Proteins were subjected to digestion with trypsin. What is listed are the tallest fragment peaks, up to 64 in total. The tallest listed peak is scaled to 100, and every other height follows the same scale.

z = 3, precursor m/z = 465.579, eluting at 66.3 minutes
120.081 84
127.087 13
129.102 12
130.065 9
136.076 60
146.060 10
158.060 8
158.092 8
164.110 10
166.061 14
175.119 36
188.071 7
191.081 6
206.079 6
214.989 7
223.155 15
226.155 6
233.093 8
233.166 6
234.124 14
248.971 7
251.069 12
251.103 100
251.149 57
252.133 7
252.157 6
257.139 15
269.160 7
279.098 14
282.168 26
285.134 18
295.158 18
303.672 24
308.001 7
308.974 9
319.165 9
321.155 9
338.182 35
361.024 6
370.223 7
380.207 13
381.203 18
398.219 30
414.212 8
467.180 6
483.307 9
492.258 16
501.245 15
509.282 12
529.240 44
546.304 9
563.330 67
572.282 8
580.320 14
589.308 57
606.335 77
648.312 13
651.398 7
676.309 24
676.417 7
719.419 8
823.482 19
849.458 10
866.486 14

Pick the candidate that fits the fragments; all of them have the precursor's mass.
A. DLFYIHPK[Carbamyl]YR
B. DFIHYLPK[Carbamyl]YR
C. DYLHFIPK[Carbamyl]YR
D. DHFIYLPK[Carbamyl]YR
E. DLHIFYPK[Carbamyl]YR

C, DYLHFIPK[Carbamyl]YR.

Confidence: high, 90%
Peak annotations:
ion	m/z
y1	175.119
y2	338.182
y3	509.282
y4	606.335
y4++	303.672
y5	719.419
y6	866.486
b2	279.098
b4	529.240
b5	676.309
y1-NH3	158.092
y2-NH3	321.155
y3-NH3	492.258
y4-NH3	589.308
y4-NH3++	295.158
y6-NH3	849.458
a2	251.103
a4	501.245
a5	648.312
internal-LH-CO	223.155
internal-LH	251.149
internal-HF-CO	257.139
internal-PK[Carbamyl]	269.160
internal-HF	285.134
internal-LHF	398.219
internal-YLH	414.212
F immonium	120.081
Y immonium	136.076